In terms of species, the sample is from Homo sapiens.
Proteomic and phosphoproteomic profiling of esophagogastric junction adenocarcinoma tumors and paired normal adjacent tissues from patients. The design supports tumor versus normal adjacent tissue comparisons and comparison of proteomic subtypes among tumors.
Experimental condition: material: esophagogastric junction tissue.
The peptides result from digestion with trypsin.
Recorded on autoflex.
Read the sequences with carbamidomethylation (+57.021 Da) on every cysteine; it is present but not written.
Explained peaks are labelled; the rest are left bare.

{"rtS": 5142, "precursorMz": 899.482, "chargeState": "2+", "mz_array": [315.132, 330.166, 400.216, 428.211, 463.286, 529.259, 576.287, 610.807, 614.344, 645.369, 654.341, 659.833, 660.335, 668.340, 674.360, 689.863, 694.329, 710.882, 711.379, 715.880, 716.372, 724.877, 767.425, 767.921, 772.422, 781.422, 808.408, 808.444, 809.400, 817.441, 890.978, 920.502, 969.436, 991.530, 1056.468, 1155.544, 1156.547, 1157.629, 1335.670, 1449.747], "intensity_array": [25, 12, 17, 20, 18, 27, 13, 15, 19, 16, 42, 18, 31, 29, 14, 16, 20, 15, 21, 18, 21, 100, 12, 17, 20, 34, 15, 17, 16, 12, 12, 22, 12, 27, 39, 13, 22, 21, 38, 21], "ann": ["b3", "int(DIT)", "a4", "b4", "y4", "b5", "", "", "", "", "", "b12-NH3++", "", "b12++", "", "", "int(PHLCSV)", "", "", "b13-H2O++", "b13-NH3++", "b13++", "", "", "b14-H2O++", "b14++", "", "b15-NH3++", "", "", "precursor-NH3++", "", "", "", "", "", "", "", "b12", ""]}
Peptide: AQDITLPHLCSVLLAF
Confidence in the match: 0.50
Measured neutral mass: 1796.949 Da